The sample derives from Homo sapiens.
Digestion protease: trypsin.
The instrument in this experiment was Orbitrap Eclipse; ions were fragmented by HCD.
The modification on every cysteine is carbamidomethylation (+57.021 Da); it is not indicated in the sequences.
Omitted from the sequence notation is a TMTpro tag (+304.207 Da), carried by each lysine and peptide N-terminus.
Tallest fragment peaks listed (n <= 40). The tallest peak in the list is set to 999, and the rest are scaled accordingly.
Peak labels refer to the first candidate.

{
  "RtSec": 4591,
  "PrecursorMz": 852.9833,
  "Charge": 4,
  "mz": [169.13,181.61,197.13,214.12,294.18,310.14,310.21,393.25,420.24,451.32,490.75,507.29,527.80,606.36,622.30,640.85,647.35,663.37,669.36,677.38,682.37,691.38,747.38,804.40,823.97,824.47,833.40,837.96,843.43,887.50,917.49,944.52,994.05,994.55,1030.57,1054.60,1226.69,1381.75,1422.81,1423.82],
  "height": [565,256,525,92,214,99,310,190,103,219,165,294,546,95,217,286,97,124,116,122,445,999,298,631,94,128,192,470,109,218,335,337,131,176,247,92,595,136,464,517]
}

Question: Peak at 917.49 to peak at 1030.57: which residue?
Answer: The two peaks differ by 113.08; this matches leucine or isoleucine (L/I), residue mass 113.08.

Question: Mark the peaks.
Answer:
b7^2 691.38
y8 804.40
y12 1226.69
internal PV-CO 169.13
b4^2 527.80
internal PV 197.13
y14+i 1423.82
b10^2 837.96
y14 1422.81
b7-H2O^2 682.37
b12^2 944.52
y9 917.49
internal PVL 310.21
y7 747.38
internal PPVVN 507.29
b6^2 640.85
y10 1030.57
b11^2 887.50
b3 622.30
internal PPV 294.18
internal PPVV 393.25
b13^2+i 994.55
b7 1381.75
b13^2 994.05
b1 420.24
internal PPVVNV 606.36
internal VN 214.12
b4 1054.60

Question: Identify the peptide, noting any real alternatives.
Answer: DSDKPETPPVVNVPVPVLIGPISGMSR - 0.99

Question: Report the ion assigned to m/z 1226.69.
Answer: The peak at m/z 1226.69 is y12: the last 12 residues (PVLIGPISGMSR), charge 1+.

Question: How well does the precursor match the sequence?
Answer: The error is +1.7 ppm, given a calculated m/z of 852.9819.